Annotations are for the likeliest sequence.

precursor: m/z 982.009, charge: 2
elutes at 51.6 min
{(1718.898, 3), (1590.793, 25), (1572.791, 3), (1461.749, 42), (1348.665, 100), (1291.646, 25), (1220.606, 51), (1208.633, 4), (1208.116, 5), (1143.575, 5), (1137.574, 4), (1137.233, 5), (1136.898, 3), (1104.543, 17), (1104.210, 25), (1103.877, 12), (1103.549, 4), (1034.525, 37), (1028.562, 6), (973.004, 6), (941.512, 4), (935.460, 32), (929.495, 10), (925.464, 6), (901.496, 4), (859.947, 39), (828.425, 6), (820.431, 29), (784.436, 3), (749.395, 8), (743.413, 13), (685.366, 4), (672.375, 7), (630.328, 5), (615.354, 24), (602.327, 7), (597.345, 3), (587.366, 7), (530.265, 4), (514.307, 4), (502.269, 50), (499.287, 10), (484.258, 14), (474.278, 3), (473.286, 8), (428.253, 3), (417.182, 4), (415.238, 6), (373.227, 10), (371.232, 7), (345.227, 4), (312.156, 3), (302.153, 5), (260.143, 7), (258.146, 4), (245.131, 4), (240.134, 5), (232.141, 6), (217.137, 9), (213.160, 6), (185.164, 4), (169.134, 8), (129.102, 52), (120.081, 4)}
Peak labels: 232.141 = y2 +GR, 345.227 = y3 +L, 473.286 = y4 +Q, 602.327 = y5 +E, 749.395 = y6 +F, 820.431 = y7 +A, 935.460 = y8 +D, 1034.525 = y9 +V, 1220.606 = y10 +W, 1291.646 = y11 +A, 1348.665 = y12 +G, 1461.749 = y13 +I, 1590.793 = y14 +E, 1718.898 = y15 +K, 859.947 = y15(2+), 925.464 = y16(2+) +M, 245.131 = b2 +LM, 373.227 = b3 +K, 502.269 = b4 +E, 615.354 = b5 +I, 672.375 = b6 +G, 743.413 = b7 +A, 929.495 = b8 +W, 1028.562 = b9 +V, 1572.791 = y14-H2O, 484.258 = b4-H2O, 597.345 = b5-H2O, 217.137 = a2, 474.278 = a4, 901.496 = a8, 973.004 = prec-H2O(2+), 240.134 = int(KE-H2O), 258.146 = int(KE), 260.143 = int(MK), 371.232 = int(KEI), 428.253 = int(KEIG), 120.081 = Imm-F
First choice: LMKEIGAWVDAFEQLGR
Est. probability: 0.99
Chemical formula: C89H139N23O25S | Calculated monoisotopic mass: 1962.0033 Da | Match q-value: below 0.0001 | From protein: Hyalurononglucosaminidase (Amuc_0052, B2ULA9) | Protein positions: 491-507 | Protein's organism: Akkermansia muciniphila | Order not fixed by the main ion series: G16-R17

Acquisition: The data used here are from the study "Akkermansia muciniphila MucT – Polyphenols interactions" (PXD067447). Sample organism: Akkermansia muciniphila ATCC BAA-835. Proteins were cut into peptides with trypsin. Acquired on Orbitrap Exploris 480 with HCD.